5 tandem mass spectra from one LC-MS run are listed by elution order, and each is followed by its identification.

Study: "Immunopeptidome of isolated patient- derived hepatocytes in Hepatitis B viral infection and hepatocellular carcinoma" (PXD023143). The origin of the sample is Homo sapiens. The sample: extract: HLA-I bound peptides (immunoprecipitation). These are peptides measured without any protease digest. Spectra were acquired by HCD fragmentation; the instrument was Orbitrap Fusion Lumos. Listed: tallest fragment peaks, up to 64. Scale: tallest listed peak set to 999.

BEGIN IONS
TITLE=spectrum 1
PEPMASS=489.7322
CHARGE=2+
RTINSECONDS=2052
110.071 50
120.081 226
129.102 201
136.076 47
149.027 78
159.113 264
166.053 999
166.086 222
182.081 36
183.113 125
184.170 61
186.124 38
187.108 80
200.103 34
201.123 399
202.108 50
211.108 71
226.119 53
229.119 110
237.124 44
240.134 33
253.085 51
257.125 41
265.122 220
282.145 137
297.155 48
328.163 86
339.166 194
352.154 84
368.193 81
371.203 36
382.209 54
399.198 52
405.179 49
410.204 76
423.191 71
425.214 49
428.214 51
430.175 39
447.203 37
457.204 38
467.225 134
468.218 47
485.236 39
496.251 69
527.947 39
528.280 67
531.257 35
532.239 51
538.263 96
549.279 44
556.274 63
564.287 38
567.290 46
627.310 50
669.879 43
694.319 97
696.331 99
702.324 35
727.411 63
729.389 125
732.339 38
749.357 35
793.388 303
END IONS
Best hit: EVAGAGAASVM[Oxidation]
P(correct): 99%
Molecular formula: C39H67N11O16S; Intensity explained: 54%; Cleavages seen: 7 of 10; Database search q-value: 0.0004; Organism: Homo sapiens
Interpreted peaks: 166.053: y1, 265.122: y2, 352.154: y3, 423.191: y4, 229.119: b2, 428.214: b5, 485.236: b6, 556.274: b7, 627.310: b8, 405.179: y4-H2O, 732.339: y9-H2O, 211.108: b2-H2O, 282.145: b3-H2O, 339.166: b4-H2O, 410.204: b5-H2O, 467.225: b6-H2O, 538.263: b7-H2O, 696.331: b9-H2O, 201.123: a2, 528.280: a7, 159.113: int SV-CO, 187.108: int SV, 200.103: int AGA, 257.125: int AGAG

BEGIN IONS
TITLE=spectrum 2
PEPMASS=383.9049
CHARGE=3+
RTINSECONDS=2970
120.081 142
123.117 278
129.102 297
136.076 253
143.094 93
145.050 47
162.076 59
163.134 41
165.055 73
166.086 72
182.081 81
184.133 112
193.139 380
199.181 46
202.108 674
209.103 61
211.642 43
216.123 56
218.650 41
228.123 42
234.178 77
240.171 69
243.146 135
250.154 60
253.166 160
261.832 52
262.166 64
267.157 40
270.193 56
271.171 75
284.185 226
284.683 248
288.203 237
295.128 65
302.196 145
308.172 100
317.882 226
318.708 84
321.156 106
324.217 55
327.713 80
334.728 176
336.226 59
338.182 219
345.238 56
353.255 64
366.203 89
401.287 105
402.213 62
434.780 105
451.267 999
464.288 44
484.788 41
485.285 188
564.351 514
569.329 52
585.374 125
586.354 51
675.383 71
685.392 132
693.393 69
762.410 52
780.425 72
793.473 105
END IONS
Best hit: KKLSELLRY
P(correct): 99%
Molecular formula: C53H92N14O14; Intensity explained: 34%; Cleavages seen: 7 of 8; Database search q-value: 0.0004; Organism: Homo sapiens
Interpreted peaks: 182.081: y1, 338.182: y2, 451.267: y3, 564.351: y4, 693.393: y5, 780.425: y6, 129.102: b2^2, 586.354: b5, 321.156: y2-NH3, 675.383: y5-H2O, 762.410: y6-H2O, 240.171: b2-NH3, 353.255: b3-NH3, 569.329: b5-NH3, 136.076: imm Y

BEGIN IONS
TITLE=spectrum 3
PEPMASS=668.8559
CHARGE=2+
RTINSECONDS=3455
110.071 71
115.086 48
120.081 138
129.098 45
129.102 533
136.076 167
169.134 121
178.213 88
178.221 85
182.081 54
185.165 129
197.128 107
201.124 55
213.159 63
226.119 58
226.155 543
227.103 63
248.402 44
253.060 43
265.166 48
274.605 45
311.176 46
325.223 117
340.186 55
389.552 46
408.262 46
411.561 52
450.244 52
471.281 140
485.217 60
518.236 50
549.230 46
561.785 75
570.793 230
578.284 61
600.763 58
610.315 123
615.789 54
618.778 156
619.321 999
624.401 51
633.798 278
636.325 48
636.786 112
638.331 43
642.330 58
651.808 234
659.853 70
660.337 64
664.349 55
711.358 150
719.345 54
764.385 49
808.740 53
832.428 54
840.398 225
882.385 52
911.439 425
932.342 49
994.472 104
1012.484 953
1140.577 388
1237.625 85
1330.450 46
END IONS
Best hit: VPKTAENFRQF
P(correct): 98%
Molecular formula: C61H93N17O17; Intensity explained: 58%; Cleavages seen: 7 of 10; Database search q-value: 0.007; Organism: Homo sapiens
Interpreted peaks: 450.244: y3, 711.358: y5, 840.398: y6, 911.439: y7, 1012.484: y8, 1140.577: y9, 570.793: y9^2, 1237.625: y10, 619.321: y10^2, 197.128: b2, 325.223: b3, 994.472: y8-H2O, 561.785: y9-H2O^2, 610.315: y10-H2O^2, 408.262: b4-H2O, 169.134: a2, 659.853: p-H2O^2, 660.337: p-NH3^2, 226.155: int PK, 120.081: imm F

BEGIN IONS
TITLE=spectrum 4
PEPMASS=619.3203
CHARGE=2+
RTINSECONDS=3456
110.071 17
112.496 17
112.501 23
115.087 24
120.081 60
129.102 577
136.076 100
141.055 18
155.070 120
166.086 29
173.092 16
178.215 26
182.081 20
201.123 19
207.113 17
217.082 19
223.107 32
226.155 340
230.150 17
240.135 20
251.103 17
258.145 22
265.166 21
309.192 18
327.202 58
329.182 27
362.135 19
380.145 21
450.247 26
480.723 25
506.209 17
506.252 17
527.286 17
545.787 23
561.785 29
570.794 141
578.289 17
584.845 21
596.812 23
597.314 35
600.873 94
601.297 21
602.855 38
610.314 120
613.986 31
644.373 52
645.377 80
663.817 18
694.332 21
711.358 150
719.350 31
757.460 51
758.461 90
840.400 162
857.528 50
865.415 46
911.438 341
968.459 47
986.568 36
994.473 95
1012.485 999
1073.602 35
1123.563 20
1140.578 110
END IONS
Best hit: PKTAENFRQF
P(correct): 99%
Molecular formula: C56H84N16O16; Intensity explained: 58%; Cleavages seen: 8 of 9; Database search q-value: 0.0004; Organism: Homo sapiens
Interpreted peaks: 166.086: y1, 450.247: y3, 597.314: y4, 711.358: y5, 840.400: y6, 911.438: y7, 1012.485: y8, 1140.578: y9, 570.794: y9^2, 226.155: b2, 327.202: b3, 527.286: b5, 694.332: y5-NH3, 994.473: y8-H2O, 1123.563: y9-NH3, 561.785: y9-H2O^2, 309.192: b3-H2O, 610.314: p-H2O^2, 173.092: int TA, 230.150: int KT, 120.081: imm F

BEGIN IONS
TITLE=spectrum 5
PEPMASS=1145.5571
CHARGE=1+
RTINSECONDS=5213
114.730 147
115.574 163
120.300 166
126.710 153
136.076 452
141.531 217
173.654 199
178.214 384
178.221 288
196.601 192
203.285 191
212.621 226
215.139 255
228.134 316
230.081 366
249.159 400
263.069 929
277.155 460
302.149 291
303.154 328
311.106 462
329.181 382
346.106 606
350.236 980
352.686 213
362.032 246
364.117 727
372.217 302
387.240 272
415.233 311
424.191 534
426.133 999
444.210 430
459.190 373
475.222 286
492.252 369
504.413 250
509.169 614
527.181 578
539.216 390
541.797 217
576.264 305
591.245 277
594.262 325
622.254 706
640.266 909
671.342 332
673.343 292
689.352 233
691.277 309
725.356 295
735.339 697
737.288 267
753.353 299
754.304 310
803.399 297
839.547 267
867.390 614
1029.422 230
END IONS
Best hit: IYM[Oxidation]DTLNIF
P(correct): 99%
Molecular formula: C53H80N10O16S; Intensity explained: 47%; Cleavages seen: 6 of 8; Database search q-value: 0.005; Organism: Homo sapiens
Interpreted peaks: 277.155: b2, 424.191: b3, 539.216: b4, 640.266: b5, 753.353: b6, 867.390: b7, 475.222: b4-CH4SO, 576.264: b5-CH4SO, 622.254: b5-H2O, 689.352: b6-CH4SO, 735.339: b6-H2O, 803.399: b7-CH4SO, 249.159: a2, 725.356: a6, 329.181: int TLN, 346.106: int M[Oxidation]DT-H2O, 364.117: int M[Oxidation]DT, 426.133: int YM[Oxidation]D, 444.210: int DTLN, 527.181: int YM[Oxidation]DT, 136.076: imm Y